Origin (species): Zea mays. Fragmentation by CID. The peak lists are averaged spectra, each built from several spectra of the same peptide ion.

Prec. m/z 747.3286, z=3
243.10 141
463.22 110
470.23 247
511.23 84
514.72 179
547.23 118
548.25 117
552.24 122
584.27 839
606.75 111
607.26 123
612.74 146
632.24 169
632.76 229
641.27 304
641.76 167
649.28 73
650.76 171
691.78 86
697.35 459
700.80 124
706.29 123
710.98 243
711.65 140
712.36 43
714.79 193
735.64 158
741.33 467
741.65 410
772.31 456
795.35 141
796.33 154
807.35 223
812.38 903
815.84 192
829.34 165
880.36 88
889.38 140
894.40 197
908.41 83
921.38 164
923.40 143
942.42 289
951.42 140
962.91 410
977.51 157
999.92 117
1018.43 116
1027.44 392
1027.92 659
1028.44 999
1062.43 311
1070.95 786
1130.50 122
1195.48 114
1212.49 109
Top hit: VSEFFHFGC(+57.02)TSEDINNLSH (high, 99%)
PTMs: carbamidomethylation on C9 | Monoisotopic mass: 2238.9640 Da | Explained intensity: 73% | Bond coverage: 13 of 18 | Order not fixed by the main ion series: H6-F7, C9-T10, S11-E12, N16-L17, S18-H19
Interpreted peaks:
y2 243.10
y4 470.23
y5 584.27
y6 697.35
y7 812.38
y9 1028.44
y9²⁺ 514.72
y14²⁺ 815.84
y15²⁺ 889.38
y16²⁺ 962.91
y17²⁺ 1027.44
y18²⁺ 1070.95
b4 463.22
b7 894.40
b8 951.42
b10 1212.49
b10²⁺ 606.75
b12²⁺ 714.79
b13²⁺ 772.31
y7-NH3 795.35
y8-H2O 923.40
y14-NH3²⁺ 807.35
y15-H2O²⁺ 880.36
y17-H2O²⁺ 1018.43
y18-NH3²⁺ 1062.43
b9-H2O²⁺ 547.23
b11-H2O²⁺ 641.27
parent-H2O³⁺ 741.33
parent-NH3³⁺ 741.65
y17²⁺ isotope 1027.92